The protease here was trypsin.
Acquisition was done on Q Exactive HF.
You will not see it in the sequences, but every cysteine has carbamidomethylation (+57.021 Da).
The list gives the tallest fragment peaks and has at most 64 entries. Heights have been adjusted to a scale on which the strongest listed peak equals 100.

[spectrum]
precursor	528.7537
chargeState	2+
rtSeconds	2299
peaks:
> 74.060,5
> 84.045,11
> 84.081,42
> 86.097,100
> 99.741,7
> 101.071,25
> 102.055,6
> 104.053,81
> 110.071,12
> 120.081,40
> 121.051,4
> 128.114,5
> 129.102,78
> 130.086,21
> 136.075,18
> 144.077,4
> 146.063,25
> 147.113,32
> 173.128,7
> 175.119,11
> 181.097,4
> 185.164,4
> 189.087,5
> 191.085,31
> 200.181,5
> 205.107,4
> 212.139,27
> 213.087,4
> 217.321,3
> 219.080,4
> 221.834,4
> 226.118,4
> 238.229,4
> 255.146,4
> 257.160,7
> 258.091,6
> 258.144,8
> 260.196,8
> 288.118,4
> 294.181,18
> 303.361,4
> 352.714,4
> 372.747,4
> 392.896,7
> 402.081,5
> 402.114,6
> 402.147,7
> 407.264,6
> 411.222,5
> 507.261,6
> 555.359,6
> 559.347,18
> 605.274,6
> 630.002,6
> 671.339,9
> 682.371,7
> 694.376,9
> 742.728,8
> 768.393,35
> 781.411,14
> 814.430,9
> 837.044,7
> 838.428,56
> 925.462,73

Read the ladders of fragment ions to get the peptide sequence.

The precursor at m/z 528.7537 with charge 2+ has a neutral mass of 1055.493 Da.

y ladder as read from the C-terminus, with water plus a proton (19.018) as the base:
y1 147.113: +128.095 = K
y2 294.181: +147.068 = F
y3 407.264: +113.083 = L/I
y? 694.376: +287.112 = a gap (could be T + W, in either order)
y? 781.411: +87.035 = S
y? 838.428: +57.017 = G
y? 925.462: +87.034 = S
Last y ion to whole peptide (MH+): 131.04 = M

These singly charged ions give only part of the sequence: MSGS(287.112 Da)LFK. L stands for leucine or isoleucine, which have the same mass.

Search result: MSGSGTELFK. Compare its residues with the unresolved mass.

287.112: GTE, 287.112 by calculation
Its calculated mass is 1055.496 Da, and the precursor gives 1055.493.

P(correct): 0.99
Fragment assignments:
| m/z | ion |
|---|---|
| 86.097 | imm. L/I |
| 104.053 | imm. M |
| 129.102 | y1-H2O |
| 925.462 | y9 |
| 838.428 | y8 |
| 84.081 | imm. K-NH3 |
| 120.081 | imm. F |
| 147.113 | y1 |
| 191.085 | a2 |
| 130.086 | y1-NH3 |
| 294.181 | y2 |
| 781.411 | y7 |
| 84.045 | imm. E-H2O |
| 694.376 | y6 |
| 402.147 | b5-H2O |
| 102.055 | imm. E |
| 258.091 | b3-H2O |
| 407.264 | y3 |
| 74.060 | imm. T |
| 219.080 | b2 |
| 288.118 | internal GTE |